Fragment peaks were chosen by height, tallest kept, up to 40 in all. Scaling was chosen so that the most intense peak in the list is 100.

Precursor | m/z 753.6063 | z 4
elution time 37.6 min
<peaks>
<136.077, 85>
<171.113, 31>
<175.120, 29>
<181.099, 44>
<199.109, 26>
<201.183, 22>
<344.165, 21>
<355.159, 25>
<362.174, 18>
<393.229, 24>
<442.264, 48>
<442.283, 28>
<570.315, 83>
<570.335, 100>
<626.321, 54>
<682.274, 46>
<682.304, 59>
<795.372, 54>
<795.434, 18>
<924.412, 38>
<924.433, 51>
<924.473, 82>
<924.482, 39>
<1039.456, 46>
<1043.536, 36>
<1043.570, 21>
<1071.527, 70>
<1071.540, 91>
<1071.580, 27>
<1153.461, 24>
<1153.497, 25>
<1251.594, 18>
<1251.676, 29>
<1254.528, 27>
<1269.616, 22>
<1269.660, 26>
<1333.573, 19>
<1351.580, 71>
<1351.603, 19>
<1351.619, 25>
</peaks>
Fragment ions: 136.08 (imm. Y), 171.11 (internal-PT-CO), 175.12 (y1), 181.10 (internal-PT-H2O), 199.11 (internal-PT), 362.17 (internal-PTY), 393.23 (y3), 442.26 (b1), 570.34 (b2), 626.32 (b8-H2O 2+), 682.30 (y5), 795.37 (y6), 795.43 (b4), 924.43 (y7), 924.48 (b5), 1039.46 (y8), 1071.54 (b6), 1153.50 (y9), 1254.53 (y10), 1269.66 (b8), 1333.57 (y11-H2O), 1351.60 (y11)
Assignment: [iTRAQ8plex]-HQPQEFPTYVEPTNDEIC[Carbamidomethyl]EAFR [confident]
PTMs: an iTRAQ 8-plex tag on the N-terminus and carbamidomethylation on C18; Calculated monoisotopic mass: 3010.4074 Da; Error: -3.7 ppm; Explained intensity: 58%; Cleavages seen: 15 of 21; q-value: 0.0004

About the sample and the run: Species: Felis catus. Proteolytic enzyme: trypsin. Spectrometer: TripleTOF 5600.